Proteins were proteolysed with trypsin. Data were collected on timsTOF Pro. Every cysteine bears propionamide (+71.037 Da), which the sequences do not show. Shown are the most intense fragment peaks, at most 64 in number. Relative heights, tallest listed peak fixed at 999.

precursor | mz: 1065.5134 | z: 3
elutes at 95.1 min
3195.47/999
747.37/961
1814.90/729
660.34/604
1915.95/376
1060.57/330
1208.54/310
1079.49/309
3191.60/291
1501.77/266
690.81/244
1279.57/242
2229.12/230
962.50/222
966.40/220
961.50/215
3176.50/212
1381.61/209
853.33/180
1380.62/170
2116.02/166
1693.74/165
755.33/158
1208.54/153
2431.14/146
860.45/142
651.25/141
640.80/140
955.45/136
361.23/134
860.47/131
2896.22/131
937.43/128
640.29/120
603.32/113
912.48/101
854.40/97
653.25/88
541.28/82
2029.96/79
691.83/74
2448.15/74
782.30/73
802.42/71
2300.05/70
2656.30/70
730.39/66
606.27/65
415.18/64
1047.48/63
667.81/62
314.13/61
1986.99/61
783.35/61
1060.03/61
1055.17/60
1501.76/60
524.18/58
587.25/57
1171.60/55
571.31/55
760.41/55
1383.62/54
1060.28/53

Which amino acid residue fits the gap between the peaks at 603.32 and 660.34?
Here the gap is 57.02, a match for glycine (G) with its residue mass of 57.02.

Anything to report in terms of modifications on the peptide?
Yes, the peptide bears oxidation on M1 and oxidation on M3.

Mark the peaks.
603.32,y5
660.34,y6 +G
747.37,y7 +S
860.45,y8 +L
961.50,y9 +T
1060.57,y10 +V
1501.77,y14
1814.90,y17 +PDT
1915.95,y18 +T
1986.99,y19 +A
2116.02,y20 +E
2229.12,y21 +L
1171.60,y22^2 +L
651.25,b6
853.33,b8 +MA
966.40,b9 +L
1079.49,b10 +L
1208.54,b11 +E
1279.57,b12 +A
1380.62,b13 +T
1693.74,b16 +PDT
2448.15,b23
571.31,y11-H2O^2
587.25,b6-CH4SO
314.13,int. TPD
415.18,int. TPDT
541.28,int. PACVV
962.50,y9 13C

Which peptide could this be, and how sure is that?
M[Oxidation]GM[Oxidation]EAVMALLEATPDTPACVVTLSGNQSVR (fairly high, 90%)